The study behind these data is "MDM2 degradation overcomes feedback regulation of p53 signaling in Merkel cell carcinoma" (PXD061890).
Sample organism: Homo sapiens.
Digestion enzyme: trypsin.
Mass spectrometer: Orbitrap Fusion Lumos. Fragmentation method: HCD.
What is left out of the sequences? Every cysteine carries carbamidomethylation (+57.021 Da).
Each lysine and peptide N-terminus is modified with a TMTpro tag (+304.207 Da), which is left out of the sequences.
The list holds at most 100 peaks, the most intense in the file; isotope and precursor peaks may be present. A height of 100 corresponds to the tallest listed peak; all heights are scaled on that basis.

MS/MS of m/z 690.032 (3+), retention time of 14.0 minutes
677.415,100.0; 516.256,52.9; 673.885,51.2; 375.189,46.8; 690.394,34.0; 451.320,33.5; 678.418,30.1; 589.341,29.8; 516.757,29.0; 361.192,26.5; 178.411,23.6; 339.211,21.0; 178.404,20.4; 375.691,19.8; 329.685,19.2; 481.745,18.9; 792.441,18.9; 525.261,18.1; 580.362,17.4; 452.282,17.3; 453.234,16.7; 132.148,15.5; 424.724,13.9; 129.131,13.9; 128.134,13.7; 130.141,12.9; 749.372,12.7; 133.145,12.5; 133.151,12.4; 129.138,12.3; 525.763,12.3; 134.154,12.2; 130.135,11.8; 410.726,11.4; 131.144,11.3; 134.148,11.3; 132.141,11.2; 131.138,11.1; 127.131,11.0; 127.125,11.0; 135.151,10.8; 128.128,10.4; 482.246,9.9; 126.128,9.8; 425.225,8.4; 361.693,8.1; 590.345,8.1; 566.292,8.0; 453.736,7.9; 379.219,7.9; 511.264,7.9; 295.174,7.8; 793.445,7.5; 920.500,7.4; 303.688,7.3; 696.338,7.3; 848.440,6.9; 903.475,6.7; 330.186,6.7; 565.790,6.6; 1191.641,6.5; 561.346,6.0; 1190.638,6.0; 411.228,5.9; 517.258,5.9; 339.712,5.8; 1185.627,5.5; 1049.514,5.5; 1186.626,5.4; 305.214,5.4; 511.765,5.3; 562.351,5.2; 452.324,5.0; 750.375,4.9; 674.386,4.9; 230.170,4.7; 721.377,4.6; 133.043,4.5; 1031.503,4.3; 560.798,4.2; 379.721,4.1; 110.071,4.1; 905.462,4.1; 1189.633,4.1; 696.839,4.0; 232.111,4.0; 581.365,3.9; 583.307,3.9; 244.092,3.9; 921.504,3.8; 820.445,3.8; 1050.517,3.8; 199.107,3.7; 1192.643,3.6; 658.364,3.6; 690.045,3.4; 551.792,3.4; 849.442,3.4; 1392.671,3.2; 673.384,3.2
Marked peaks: 677.415 [y3], 516.256 [b7-H2O^2], 375.189 [b3^2], 451.320 [y1], 678.418 [y3 iso1], 589.341 [b2], 516.757 [b7-H2O^2 iso1], 339.211 [y3^2], 375.691 [b3^2 iso1], 481.745 [b6^2], 792.441 [y4], 525.261 [b7^2], 580.362 [y2], 452.282 [b1], 453.234 [b5^2], 132.148 [reporter], 424.724 [b4^2], 129.131 [reporter], 128.134 [reporter], 130.141 [reporter], 749.372 [b3], 133.145 [reporter], 133.151 [reporter], 129.138 [reporter], 525.763 [b7^2 iso1], 134.154 [reporter], 130.135 [reporter], 131.144 [reporter], 134.148 [reporter], 132.141 [reporter], 131.138 [reporter], 127.131 [reporter], 127.125 [reporter], 135.151 [reporter], 128.128 [reporter], 482.246 [b6^2 iso1], 126.128 [reporter], 425.225 [b4^2 iso1], 590.345 [b2 iso1], 566.292 [b8-H2O^2 iso1], 453.736 [b5^2 iso1], 295.174 [b2^2], 793.445 [y4 iso1], 920.500 [y5], 696.338 [b10^2], 848.440 [b4], 903.475 [y5-NH3], 565.790 [b8-H2O^2], 561.346 [a2], 517.258 [b7-H2O^2 iso2], 339.712 [y3^2 iso1], 1049.514 [b7], 305.214 [whole tag], 562.351 [y2-H2O], 452.324 [y1 iso1], 750.375 [b3 iso1], 721.377 [a3], 133.043 [immonium C(cam)], 1031.503 [b7-H2O], 110.071 [immonium H], 905.462 [b5], 696.839 [b10^2 iso1], 581.365 [y2 iso1], 244.092 [int(QD)], 921.504 [y5 iso1], 820.445 [a4], 1050.517 [b7 iso1], 849.442 [b4 iso1]
Leading candidate: FHCVGGSVQDPEK - 99%
Theoretical neutral mass: 2067.0705 Da; Organism: Homo sapiens